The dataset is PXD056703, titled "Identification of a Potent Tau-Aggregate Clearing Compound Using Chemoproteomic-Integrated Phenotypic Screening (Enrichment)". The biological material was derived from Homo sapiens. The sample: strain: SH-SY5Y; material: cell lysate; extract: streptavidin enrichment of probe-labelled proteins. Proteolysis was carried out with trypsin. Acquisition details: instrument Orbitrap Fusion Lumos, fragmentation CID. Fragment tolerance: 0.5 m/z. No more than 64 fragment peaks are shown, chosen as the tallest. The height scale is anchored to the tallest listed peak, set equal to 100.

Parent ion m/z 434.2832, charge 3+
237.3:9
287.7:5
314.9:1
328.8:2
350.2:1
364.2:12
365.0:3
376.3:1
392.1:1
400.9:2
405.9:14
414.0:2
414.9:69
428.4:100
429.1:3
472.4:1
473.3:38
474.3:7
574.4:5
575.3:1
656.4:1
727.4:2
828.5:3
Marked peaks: y2++ (237.3); y3++ (287.7); b5++ (328.8); b6++ (364.2); y1+ (376.3); b7-H2O++ (405.9); b7++ (414.9); precursor-H2O+++ (428.4); y2+ (473.3); y2+ 13C (474.3); y3+ (574.4); y3+ 13C (575.3); b5+ (656.4); b6+ (727.4); b7+ (828.5)
Peptide call: K(+229.16)VAGAATPK(+229.16)
Probability: 0.50
Alternative assignments: (+229.16)-KVAGAATPK(+229.16) (0.35)
The site of the modification is ambiguous.
Organism: Homo sapiens | Precursor neutral mass: 1299.828 Da